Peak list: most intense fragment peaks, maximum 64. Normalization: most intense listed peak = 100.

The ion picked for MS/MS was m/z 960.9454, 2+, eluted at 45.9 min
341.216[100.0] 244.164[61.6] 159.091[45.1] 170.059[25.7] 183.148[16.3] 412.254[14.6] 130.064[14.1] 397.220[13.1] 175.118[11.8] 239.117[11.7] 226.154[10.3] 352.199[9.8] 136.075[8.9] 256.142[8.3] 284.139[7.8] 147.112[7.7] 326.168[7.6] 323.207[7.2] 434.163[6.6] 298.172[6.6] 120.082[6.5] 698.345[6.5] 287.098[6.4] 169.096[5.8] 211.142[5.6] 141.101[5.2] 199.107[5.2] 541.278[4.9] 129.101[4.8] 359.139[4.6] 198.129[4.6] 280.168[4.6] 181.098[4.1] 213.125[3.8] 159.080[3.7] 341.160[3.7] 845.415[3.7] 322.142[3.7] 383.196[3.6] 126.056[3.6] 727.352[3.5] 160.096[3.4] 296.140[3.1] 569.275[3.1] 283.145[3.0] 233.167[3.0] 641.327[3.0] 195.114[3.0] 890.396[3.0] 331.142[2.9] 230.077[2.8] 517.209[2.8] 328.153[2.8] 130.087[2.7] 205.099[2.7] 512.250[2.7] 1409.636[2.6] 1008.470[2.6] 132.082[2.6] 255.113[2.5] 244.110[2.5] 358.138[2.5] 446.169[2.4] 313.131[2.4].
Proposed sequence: WPLN[Deamidated]GWSAYFGGGDAPPK, confident
Formula: C92H121N21O25 | Theoretical neutral mass: 1919.8842 Da | Error: -4.2 ppm | Bond coverage: 12 of 17 | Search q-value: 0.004
Annotation: 147.112 is y1, 244.164 is y2, 341.216 is y3, 412.254 is y4, 641.327 is y7, 698.345 is y8, 845.415 is y9, 1008.470 is y10, 1409.636 is y14, 284.139 is b2, 397.220 is b3, 512.250 is b4, 569.275 is b5, 129.101 is y1-H2O, 130.087 is y1-NH3, 226.154 is y2-H2O, 323.207 is y3-H2O, 256.142 is a2, 541.278 is a5, 141.101 is internal AP-CO, 169.096 is internal AP, 183.148 is internal PL-CO, 195.114 is internal PP, 211.142 is internal PL, 230.077 is internal GGD, 287.098 is internal GGGD, 326.168 is internal PLN[Deamidated], 120.082 is imm. F, 136.075 is imm. Y, 159.091 is imm. W

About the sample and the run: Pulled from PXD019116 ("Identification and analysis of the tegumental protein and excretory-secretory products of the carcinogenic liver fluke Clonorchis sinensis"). The study covers Rattus norvegicus and Clonorchis sinensis. Sample conditions: time: adult stage. The digestion used trypsin. Analysis was carried out on LTQ Orbitrap Elite.